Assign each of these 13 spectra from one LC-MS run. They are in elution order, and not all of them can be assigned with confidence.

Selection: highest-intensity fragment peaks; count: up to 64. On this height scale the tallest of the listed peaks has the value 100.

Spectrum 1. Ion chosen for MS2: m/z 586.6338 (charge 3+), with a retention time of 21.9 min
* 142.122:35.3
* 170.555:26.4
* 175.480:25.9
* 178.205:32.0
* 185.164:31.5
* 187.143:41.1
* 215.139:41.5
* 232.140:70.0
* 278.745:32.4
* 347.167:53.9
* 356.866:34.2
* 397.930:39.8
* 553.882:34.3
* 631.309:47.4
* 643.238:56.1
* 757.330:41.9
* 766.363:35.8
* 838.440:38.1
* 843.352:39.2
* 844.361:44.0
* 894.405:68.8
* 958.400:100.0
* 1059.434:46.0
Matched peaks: 347.17 [b3+ +QAF], 894.41 [b8+]
Best candidate: QAFQNAPHAMQFVIR
Certainty: low
Next best: none

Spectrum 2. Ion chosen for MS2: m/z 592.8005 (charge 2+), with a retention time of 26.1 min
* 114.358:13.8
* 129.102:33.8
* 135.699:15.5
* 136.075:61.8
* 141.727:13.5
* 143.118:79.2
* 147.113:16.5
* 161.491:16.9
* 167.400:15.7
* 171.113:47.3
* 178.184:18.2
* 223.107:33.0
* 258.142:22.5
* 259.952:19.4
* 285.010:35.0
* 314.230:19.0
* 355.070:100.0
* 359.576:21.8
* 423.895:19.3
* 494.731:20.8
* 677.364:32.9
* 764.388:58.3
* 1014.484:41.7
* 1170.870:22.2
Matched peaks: 147.11 [y1+ +K], 677.36 [y6+], 764.39 [y7+ +S], 1014.48 [y9+ +SY], 171.11 [b2+ +AV], 258.14 [b3+ +S], 129.10 [y1-H2O+], 143.12 [a2+], 136.08 [imm Y]
Best candidate: AVSYSGPYNVK
Certainty: high
Next best: none
Precursor mass error: -0.8 ppm | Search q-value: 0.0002 | From protein: Trafficking protein particle complex II-specific subunit 120 (TRS120, Q04183) | Residues: 764-774

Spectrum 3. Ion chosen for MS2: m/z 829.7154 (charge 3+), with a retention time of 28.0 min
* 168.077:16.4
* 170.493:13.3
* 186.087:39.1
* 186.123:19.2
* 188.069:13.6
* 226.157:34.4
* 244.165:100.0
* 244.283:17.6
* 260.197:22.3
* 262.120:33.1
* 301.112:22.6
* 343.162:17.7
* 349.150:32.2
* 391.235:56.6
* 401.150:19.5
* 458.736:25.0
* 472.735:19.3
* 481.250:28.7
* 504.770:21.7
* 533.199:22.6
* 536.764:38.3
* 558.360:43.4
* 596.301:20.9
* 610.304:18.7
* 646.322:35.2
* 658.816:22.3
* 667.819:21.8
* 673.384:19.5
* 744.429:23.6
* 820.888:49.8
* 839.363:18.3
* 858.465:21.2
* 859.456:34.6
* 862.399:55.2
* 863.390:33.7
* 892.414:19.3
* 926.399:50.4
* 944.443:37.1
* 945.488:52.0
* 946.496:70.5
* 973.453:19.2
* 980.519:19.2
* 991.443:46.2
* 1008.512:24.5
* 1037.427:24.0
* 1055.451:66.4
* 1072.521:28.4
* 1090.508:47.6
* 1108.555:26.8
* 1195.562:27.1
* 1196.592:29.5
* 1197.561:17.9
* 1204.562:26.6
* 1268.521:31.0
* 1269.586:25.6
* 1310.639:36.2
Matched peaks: 244.17 [y2+ +PK], 391.24 [y3+ +F], 839.36 [y7+], 926.40 [y8+ +S], 472.74 [b8++], 1072.52 [b9+ +Q], 536.76 [b9++], 610.30 [b10++ +F], 991.44 [b17++], 226.16 [y2-H2O+], 646.32 [y6-CH4SO+], 862.40 [y8-CH4SO+], 1037.43 [y9-H2O+], 1090.51 [y10-CH4SO+], 343.16 [internal NVE]
Best candidate: KTERPM[+15.9949]NAQFNVESEM[+15.9949]GDFPK
Certainty: fairly high
Next best: none
Precursor mass error: +1.5 ppm | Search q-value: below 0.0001 | From protein: ATP-dependent helicase NAM7 (NAM7, P30771) | Residues: 856-876

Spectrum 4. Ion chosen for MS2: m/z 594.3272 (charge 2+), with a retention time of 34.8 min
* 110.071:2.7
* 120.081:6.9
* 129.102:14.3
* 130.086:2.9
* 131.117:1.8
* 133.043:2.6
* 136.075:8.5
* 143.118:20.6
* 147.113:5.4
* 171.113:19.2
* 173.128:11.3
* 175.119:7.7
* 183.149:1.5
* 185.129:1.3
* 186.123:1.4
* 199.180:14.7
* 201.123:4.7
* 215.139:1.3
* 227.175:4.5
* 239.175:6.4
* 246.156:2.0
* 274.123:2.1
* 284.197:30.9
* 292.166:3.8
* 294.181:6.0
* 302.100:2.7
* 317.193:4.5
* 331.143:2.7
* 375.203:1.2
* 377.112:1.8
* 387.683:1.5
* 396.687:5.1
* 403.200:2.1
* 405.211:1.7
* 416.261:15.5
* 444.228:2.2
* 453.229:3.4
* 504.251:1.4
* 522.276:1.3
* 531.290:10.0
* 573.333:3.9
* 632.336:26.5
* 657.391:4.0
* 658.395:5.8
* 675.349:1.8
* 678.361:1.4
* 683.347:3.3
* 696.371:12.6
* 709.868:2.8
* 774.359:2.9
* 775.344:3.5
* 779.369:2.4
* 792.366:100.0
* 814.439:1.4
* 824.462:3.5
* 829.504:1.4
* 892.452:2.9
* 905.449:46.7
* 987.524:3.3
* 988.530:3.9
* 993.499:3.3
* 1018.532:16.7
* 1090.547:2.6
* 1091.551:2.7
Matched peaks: 147.11 [y1+ +K], 294.18 [y2+ +F], 696.37 [y6+], 824.46 [y7+ +K], 987.52 [y8+ +Y], 201.12 [b2+ +SL], 129.10 [y1-H2O+], 130.09 [y1-NH3+], 678.36 [y6-H2O+], 173.13 [a2+], 120.08 [imm F], 136.08 [imm Y], 988.53 [y8+ M+1]
Best candidate: SLYKPSAFFK
Certainty: fairly high
Next best: none
Precursor mass error: +1.0 ppm | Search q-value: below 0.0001 | From protein: Essential nuclear protein 1 (ENP1, P38333) | Residues: 310-319
Looks chimeric with: GILIC[+57.0215]TDVAAR (2+, m/z 594.82): 171.11 [b2+], 175.12 [y1+], 246.16 [y2+], 284.20 [b3+], 317.19 [y3+], 416.26 [y4+], 531.29 [y5+], 632.34 [y6+], 792.37 [y7+], 905.45 [y8+], 1018.53 [y9+]

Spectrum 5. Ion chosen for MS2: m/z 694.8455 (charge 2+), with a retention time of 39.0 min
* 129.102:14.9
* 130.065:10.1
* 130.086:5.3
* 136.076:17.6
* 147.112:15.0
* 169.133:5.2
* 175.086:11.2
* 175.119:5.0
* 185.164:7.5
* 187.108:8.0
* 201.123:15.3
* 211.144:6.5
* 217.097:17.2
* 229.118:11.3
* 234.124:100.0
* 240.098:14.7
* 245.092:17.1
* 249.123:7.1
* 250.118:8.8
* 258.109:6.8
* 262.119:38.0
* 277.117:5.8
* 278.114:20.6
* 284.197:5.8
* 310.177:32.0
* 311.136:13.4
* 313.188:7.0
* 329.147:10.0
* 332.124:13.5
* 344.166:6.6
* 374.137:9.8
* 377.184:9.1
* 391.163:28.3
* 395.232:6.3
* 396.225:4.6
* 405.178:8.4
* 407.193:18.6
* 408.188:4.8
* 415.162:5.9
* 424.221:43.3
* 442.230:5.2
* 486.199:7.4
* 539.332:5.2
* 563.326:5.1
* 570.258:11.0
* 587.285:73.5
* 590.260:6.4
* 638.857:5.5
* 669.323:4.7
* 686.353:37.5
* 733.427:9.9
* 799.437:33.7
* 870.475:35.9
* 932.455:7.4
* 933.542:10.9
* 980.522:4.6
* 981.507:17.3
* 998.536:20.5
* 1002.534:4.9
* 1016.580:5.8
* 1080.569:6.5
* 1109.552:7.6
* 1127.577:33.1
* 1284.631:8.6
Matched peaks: 147.11 [y1+ +K], 310.18 [y2+ +Y], 424.22 [y3+ +N], 587.29 [y4+ +Y], 686.35 [y5+ +V], 799.44 [y6+ +L], 870.48 [y7+ +A], 998.54 [y8+ +Q], 1127.58 [y9+ +E], 262.12 [b2+ +NF], 391.16 [b3+ +E], 590.26 [b5+ +QA], 129.10 [y1-H2O+], 130.09 [y1-NH3+], 407.19 [y3-NH3+], 570.26 [y4-NH3+], 669.32 [y5-NH3+], 981.51 [y8-NH3+], 245.09 [b2-NH3+], 374.14 [b3-NH3+], 234.12 [a2+], 240.10 [internal EQ-H2O], 249.12 [internal FE-CO], 250.12 [internal YN-CO], 258.11 [internal EQ], 277.12 [internal FE], 278.11 [internal YN], 284.20 [internal ALV], 311.14 [internal EQA-H2O], 313.19 [internal QAL], 329.15 [internal EQA], 377.18 [internal VYN], 405.18 [internal FEQ], 442.23 [internal EQAL], 136.08 [imm Y]
Best candidate: NFEQALVYNYK
Certainty: high
Next best: none
Precursor mass error: -0.6 ppm | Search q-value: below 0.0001 | From protein: Nucleolar complex-associated protein 3 (NOC3, Q07896) | Residues: 215-225

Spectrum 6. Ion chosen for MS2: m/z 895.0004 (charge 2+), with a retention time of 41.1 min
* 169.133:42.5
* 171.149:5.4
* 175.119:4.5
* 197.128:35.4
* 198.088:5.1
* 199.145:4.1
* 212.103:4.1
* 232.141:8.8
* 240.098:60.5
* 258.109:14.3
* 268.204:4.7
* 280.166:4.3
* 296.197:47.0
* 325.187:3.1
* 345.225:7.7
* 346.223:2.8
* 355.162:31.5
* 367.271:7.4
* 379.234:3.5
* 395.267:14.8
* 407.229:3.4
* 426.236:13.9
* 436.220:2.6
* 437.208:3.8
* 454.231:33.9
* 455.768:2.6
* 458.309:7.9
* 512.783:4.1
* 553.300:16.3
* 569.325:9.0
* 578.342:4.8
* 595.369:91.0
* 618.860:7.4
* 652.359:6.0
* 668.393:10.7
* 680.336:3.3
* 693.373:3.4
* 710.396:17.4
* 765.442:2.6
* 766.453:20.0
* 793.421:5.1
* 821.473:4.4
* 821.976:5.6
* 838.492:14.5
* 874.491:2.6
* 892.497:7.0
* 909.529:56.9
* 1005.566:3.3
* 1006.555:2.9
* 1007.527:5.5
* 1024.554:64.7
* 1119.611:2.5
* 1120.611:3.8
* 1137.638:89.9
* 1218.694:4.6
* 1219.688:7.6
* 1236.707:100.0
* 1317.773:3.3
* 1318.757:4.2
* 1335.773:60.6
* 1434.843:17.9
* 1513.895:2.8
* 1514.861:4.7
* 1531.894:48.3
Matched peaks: 175.12 [y1+ +R], 232.14 [y2+ +G], 345.23 [y3+ +L], 458.31 [y4+ +L], 595.37 [y5+ +H], 710.40 [y6+ +D], 838.49 [y7+ +K], 909.53 [y8+ +A], 1024.55 [y9+ +D], 512.78 [y9++], 1137.64 [y10+ +I], 569.33 [y10++], 1236.71 [y11+ +V], 618.86 [y11++], 1335.77 [y12+ +V], 668.39 [y12++], 1434.84 [y13+ +V], 1531.89 [y14+ +P], 766.45 [y14++], 258.11 [b2+ +[+42.0106]-SQ], 355.16 [b3+ +P], 454.23 [b4+ +V], 553.30 [b5+ +V], 578.34 [y5-NH3+], 693.37 [y6-NH3+], 892.50 [y8-NH3+], 1007.53 [y9-NH3+], 1120.61 [y10-NH3+], 1218.69 [y11-H2O+], 1219.69 [y11-NH3+], 1317.77 [y12-H2O+], 1318.76 [y12-NH3+], 1513.90 [y14-H2O+], 1514.86 [y14-NH3+], 821.98 [y15-NH3++], 240.10 [b2-H2O+], 436.22 [b4-H2O+], 437.21 [b4-NH3+], 426.24 [a4+], 169.13 [internal PV-CO], 171.15 [internal VV-CO], 197.13 [internal PV], 199.15 [internal VV], 296.20 [internal PVV], 325.19 [internal QPV], 395.27 [internal PVVV]
Best candidate: [+42.0106]-SQPVVVIDAKDHLLGR
Certainty: high
Next best: none
Precursor mass error: -1.8 ppm | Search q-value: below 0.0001 | From protein: Large ribosomal subunit protein uL13B (RPL16B, P26785) | Residues: 2-17

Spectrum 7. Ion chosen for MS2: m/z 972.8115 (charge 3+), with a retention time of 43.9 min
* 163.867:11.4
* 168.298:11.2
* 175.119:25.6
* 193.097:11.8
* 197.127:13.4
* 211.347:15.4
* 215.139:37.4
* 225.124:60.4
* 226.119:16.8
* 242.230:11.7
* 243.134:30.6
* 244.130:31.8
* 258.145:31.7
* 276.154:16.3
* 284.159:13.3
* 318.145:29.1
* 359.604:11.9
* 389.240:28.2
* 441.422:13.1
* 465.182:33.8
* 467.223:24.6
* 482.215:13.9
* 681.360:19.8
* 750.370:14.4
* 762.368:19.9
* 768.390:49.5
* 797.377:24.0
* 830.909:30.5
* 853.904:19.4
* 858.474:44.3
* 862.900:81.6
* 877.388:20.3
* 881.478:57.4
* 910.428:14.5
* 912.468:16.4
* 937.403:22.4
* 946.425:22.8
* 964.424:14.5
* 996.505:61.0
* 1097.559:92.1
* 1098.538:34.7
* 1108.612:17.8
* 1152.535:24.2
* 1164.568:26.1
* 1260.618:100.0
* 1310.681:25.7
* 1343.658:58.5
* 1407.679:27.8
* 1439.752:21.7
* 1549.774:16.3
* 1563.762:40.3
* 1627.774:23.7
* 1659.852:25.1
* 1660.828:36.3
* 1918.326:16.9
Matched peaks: 276.15 [y2+ +EK], 389.24 [y3+ +L], 858.47 [y7+], 1108.61 [y9+ +HI], 1310.68 [y11+ +SD], 243.13 [b2+ +[+42.0106]-SL], 762.37 [b6+], 877.39 [b7+ +D], 964.42 [b8+ +S], 258.15 [y2-H2O+], 1549.77 [y14-NH3+], 225.12 [b2-H2O+], 946.43 [b8-H2O+], 215.14 [a2+]
Best candidate: [+42.0106]-SLEDKFDSLSVSQGASDHINNQLLEK
Certainty: fairly high
Next best: none
Precursor mass error: -0.8 ppm | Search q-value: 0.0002 | From protein: Serine/threonine-protein kinase RIO1 (RIO1, Q12196) | Residues: 2-27

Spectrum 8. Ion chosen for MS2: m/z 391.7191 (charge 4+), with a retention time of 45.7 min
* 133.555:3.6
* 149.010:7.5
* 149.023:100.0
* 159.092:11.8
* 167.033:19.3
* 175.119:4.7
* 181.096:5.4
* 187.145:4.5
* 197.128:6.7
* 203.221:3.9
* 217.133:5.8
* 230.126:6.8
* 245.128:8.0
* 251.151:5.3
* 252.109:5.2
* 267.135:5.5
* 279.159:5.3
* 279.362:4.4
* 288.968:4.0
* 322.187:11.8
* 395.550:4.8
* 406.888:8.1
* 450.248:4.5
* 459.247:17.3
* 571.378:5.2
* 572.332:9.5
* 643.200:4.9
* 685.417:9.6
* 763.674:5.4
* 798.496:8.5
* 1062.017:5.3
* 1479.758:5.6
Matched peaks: 175.12 [y1+ +R], 322.19 [y2+ +F], 459.25 [y3+ +H], 230.13 [y3++], 572.33 [y4+ +I], 685.42 [y5+ +L], 798.50 [y6+ +L], 159.09 [imm W]
Best candidate: NTLWNHLLIHFR
Certainty: high
Next best: none
Precursor mass error: +0.2 ppm | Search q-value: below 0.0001 | From protein: ATP-dependent helicase NAM7 (NAM7, P30771) | Residues: 818-829

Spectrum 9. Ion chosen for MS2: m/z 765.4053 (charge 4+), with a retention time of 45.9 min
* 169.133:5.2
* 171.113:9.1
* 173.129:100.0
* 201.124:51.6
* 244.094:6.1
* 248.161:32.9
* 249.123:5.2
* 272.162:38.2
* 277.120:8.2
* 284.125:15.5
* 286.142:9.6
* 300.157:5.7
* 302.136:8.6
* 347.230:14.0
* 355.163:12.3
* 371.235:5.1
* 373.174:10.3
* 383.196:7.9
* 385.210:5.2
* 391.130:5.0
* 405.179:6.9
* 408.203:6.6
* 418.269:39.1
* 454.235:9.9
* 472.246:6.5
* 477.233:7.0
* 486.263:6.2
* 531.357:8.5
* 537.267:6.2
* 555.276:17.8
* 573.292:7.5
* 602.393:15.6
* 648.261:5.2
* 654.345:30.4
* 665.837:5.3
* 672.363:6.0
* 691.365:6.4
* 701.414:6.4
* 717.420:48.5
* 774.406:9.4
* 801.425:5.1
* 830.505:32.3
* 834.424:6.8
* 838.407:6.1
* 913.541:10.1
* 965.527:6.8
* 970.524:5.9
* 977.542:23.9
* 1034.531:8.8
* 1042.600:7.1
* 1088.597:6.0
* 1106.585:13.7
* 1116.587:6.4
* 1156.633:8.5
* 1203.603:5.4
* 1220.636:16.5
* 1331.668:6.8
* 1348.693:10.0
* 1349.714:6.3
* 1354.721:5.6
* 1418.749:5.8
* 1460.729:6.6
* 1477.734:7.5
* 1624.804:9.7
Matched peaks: 477.23 [y4+], 691.37 [y6+ +TI], 838.41 [y7+ +M[+15.9949]], 1034.53 [y9+ +PV], 1418.75 [y13+], 977.54 [y27+++], 408.20 [b5+], 555.28 [b6+ +F], 654.35 [b7+ +V], 965.53 [b10+ +PTL], 1349.71 [b14+], 373.17 [y3-NH3+], 573.29 [y5-NH3+], 774.41 [y7-CH4SO+], 970.52 [y9-CH4SO+], 537.27 [b6-H2O+], 834.42 [b9-H2O+]
Best candidate: GAHAAFVPTLLEAAYKPSVTPVM[+15.9949]TISQDK
Certainty: fairly high
Next best: none
Precursor mass error: +2.5 ppm | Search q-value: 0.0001 | From protein: Pentafunctional AROM polypeptide (ARO1, P08566) | Residues: 1520-1548

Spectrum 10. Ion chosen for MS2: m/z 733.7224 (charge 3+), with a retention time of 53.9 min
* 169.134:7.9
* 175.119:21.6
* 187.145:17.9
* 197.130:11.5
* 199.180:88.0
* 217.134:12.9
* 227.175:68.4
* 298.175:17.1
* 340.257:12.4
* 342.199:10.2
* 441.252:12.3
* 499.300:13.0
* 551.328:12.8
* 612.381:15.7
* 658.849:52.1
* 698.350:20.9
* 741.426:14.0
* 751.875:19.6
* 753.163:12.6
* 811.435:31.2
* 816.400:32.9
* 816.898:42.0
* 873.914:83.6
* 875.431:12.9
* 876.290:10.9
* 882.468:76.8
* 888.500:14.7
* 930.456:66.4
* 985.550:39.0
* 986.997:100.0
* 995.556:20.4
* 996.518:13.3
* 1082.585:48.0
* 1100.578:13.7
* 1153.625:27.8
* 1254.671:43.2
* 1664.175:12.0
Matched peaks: 175.12 [y1+ +R], 658.85 [y12++], 751.88 [y14++ +AD], 816.40 [y15++ +E], 873.91 [y16++ +D], 930.46 [y17++ +L], 987.00 [y18++ +I], 227.18 [b2+ +LI], 340.26 [b3+ +I], 199.18 [a2+], 816.90 [y15++ M+1]
Best candidate: LIILDEADAMTNAAQNALRR
Certainty: fairly high
Next best: none
Precursor mass error: -1.1 ppm | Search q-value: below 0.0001 | From protein: Replication factor C subunit 3 (RFC3, P38629) | Residues: 113-132

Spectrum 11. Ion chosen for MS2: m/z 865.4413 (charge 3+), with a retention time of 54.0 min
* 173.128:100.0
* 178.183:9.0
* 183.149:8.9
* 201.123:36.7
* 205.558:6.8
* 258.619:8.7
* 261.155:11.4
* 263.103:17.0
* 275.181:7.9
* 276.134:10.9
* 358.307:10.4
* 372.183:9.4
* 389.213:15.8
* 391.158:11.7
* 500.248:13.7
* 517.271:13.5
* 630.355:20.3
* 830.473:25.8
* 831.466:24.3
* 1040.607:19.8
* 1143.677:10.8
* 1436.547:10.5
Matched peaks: 261.16 [y2+ +NK], 389.21 [y3+ +Q], 517.27 [y4+ +Q], 630.36 [y5+ +L], 830.47 [y7+ +SI], 1040.61 [y9+ +PI], 201.12 [b2+ +SL], 372.18 [y3-NH3+], 500.25 [y4-NH3+], 173.13 [a2+], 263.10 [internal FD], 276.13 [internal FQ], 391.16 [internal DFQ]
Best candidate: SLFDFQDEDLKDTPISILQQNK
Certainty: fairly high
Next best: none
Precursor mass error: +4.2 ppm | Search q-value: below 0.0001 | From protein: Conserved oligomeric Golgi complex subunit 6 (COG6, P53959) | Residues: 457-478

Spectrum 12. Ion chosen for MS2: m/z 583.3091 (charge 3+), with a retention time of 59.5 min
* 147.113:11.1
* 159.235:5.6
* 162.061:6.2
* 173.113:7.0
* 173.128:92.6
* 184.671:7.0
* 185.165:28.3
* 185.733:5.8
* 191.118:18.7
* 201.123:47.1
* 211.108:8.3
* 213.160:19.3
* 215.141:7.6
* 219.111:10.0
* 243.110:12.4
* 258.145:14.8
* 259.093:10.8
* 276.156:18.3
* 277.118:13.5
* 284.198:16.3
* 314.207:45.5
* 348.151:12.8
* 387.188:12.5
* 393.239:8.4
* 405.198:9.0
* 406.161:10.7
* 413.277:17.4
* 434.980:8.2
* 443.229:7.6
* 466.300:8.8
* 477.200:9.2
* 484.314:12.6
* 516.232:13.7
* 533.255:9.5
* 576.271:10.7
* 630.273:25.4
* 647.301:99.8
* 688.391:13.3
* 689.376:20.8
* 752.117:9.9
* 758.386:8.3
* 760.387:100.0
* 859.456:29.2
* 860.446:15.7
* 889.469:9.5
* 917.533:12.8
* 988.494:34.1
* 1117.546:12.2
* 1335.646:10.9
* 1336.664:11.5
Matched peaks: 147.11 [y1+ +K], 276.16 [y2+ +E], 405.20 [y3+ +E], 533.26 [y4+ +Q], 647.30 [y5+ +N], 760.39 [y6+ +I], 859.46 [y7+ +V], 988.49 [y8+ +E], 1117.55 [y9+ +E], 1335.65 [y11+ +AF], 201.12 [b2+ +SL], 314.21 [b3+ +L], 413.28 [b4+ +V], 484.31 [b5+ +A], 889.47 [b8+ +FEE], 258.15 [y2-H2O+], 387.19 [y3-H2O+], 516.23 [y4-NH3+], 630.27 [y5-NH3+], 466.30 [b5-H2O+], 173.13 [a2+], 185.17 [internal LV-CO], 191.12 [internal AF-CO], 213.16 [internal LV], 219.11 [internal AF], 243.11 [internal NQ], 259.09 [internal EE], 277.12 [internal FE], 284.20 [internal LVA], 406.16 [internal FEE], 477.20 [internal AFEE]
Best candidate: SLLVAFEEVINQEEK
Certainty: high
Next best: none
Precursor mass error: +0.9 ppm | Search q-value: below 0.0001 | From protein: Ribosome assembly protein 1 (RIA1, P53893) | Residues: 834-848

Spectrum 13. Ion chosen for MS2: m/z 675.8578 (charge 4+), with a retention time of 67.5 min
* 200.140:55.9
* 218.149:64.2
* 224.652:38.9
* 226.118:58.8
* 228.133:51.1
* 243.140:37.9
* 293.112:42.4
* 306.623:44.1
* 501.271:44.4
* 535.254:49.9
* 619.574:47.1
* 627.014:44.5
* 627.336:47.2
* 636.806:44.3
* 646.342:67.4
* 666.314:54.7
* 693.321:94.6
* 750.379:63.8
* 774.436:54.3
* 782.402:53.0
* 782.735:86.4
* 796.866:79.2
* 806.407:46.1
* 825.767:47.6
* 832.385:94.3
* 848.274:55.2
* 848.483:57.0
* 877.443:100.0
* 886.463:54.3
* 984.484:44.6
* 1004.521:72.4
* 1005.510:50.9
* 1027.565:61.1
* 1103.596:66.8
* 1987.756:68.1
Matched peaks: 218.15 [y2+ +AK], 646.34 [y6+], 774.44 [y7+ +K], 1004.52 [y9+ +TE], 1103.60 [y10+ +V], 627.01 [y17+++], 782.40 [y21+++], 228.13 [b2+ +IN], 886.46 [y8-NH3+], 200.14 [a2+], 782.74 [y21+++ M+1]
Best candidate: INKYESSPSHIELVVTEKEEAVAK
Certainty: fairly high
Next best: none
Precursor mass error: +0.1 ppm | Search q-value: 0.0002
Looks chimeric with: GHSHIVQDC[+57.0215]TLTADGAYALSASWDK (4+, m/z 676.57): 535.25 [y4+], 693.32 [y6+], 806.41 [y7+], 877.44 [y8+]

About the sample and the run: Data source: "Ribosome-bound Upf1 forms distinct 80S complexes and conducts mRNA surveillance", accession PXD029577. Sample: Saccharomyces cerevisiae. The study asks when and how the nonsense-mediated mRNA decay factors Upf1, Upf2 and Upf3 associate with ribosomes in yeast. FLAG-tagged wild-type and mutant Upf proteins were immunopurified with their bound ribosomes, and the input and immunopurified ribosome fractions were analysed by mass spectrometry. Biological triplicates of each strain were measured in technical triplicate. RNase I-digested lysates; anti-FLAG immunopurification of ribosomes; sucrose cushion pelleting; short SDS-PAGE, in-gel trypsin digestion; nanoLC C18 reversed-phase, 60 min gradient; data-dependent HCD MS/MS on Orbitrap Fusion Lumos or Q Exactive. Experimental condition: method: Orbitrap Fusion Lumos, C-terminal FLAG tag dataset. Protein digestion was performed with trypsin.